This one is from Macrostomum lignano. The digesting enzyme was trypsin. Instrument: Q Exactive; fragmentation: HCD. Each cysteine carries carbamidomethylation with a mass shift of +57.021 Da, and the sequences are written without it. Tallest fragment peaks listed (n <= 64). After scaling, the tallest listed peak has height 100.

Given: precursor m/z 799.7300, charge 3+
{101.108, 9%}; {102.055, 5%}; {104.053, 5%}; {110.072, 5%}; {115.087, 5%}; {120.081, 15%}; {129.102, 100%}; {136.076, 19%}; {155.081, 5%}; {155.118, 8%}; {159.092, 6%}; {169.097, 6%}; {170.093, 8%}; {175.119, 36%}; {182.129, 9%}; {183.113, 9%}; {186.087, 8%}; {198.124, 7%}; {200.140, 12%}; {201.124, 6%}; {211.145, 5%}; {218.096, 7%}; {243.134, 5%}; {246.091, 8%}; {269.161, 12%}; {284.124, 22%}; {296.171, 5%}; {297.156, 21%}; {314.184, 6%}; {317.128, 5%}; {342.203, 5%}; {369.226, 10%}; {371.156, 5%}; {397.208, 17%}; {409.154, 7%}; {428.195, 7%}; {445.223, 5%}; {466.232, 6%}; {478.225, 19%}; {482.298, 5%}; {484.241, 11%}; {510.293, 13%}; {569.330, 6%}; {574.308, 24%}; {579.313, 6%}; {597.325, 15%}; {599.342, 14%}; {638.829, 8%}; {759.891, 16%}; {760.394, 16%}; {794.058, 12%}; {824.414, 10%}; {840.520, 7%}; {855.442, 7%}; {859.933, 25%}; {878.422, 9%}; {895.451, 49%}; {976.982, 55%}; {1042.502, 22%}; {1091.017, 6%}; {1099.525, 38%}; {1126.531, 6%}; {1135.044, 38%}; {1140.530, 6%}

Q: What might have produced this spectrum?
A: KANMYAAELEELRASLESSER
Probability: 0.99

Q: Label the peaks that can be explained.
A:
mz,ion
101.108,a1
102.055,imm. E
104.053,imm. M
136.076,imm. Y
175.119,y1
182.129,b2-H2O
183.113,b2-NH3
186.087,internal AN
200.140,b2
201.124,internal SL
218.096,internal NM-CO
243.134,internal EL
246.091,internal NM
296.171,b3-H2O
297.156,b3-NH3
314.184,b3
317.128,internal ANM
409.154,internal NMY
428.195,b4-NH3
445.223,b4
478.225,y4
574.308,y10 2+
638.829,y11 2+
759.891,y13 2+
760.394,y13 2+ M+1
794.058,prec-NH3 3+
824.414,y14 2+
859.933,y15 2+
878.422,y8
895.451,y16 2+
976.982,y17 2+
1042.502,y18 2+
1091.017,y19-NH3 2+
1099.525,y19 2+
1126.531,y20-NH3 2+
1135.044,y20 2+

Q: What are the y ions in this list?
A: y1, y4, y8, y10, y11, y13, y14, y15, y16, y17, y18, y19 and y20.